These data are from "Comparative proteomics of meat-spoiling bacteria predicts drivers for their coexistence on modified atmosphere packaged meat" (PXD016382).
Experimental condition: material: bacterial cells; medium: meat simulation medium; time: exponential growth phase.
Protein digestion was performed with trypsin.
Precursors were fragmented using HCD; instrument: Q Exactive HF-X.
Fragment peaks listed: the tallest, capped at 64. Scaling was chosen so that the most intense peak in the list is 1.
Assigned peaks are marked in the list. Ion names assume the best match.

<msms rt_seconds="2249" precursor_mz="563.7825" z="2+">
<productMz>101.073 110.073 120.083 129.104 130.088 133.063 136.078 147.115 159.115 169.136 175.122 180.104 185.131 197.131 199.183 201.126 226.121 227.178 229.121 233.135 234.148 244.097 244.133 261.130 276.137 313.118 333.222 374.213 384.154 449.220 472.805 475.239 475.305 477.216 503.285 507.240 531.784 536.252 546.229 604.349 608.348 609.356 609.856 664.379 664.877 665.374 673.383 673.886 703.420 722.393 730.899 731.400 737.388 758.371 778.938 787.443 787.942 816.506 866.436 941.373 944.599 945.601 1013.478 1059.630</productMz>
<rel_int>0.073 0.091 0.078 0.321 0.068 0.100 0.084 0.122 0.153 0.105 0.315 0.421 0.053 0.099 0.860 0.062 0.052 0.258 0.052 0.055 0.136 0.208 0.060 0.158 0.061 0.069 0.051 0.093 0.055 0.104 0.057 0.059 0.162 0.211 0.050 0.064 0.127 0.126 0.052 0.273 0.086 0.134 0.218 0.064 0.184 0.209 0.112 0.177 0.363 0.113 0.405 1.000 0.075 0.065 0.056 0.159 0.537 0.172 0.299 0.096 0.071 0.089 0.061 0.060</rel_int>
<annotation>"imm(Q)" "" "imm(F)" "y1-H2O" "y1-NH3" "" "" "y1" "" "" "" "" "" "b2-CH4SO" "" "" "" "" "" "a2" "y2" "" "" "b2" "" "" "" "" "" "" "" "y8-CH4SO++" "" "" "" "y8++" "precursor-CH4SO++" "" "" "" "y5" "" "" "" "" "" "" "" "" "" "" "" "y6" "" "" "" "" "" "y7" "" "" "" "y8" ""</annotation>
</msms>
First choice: LM(+15.99)EEFQVSK (0.90)
Precursor mass error: +11.4 ppm
Explained intensity: 18%
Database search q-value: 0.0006
Protein: DeoR/GlpR family DNA-binding transcription regulator (RAK27_07135, A0AAW9JP69)
Protein positions: 25-33
Protein's organism: Carnobacterium maltaromaticum
Neutral mass: 1125.550 Da
Order not fixed by the main ion series: F5-V7
Probably mixed in: ILDQSADKIVETAKR (3+, m/z 562.99): 175.12 = y1; 227.18 = b2; 475.31 = y4; 604.35 = y5; 703.42 = y6; 816.51 = y7; 944.60 = y8; 1059.63 = y9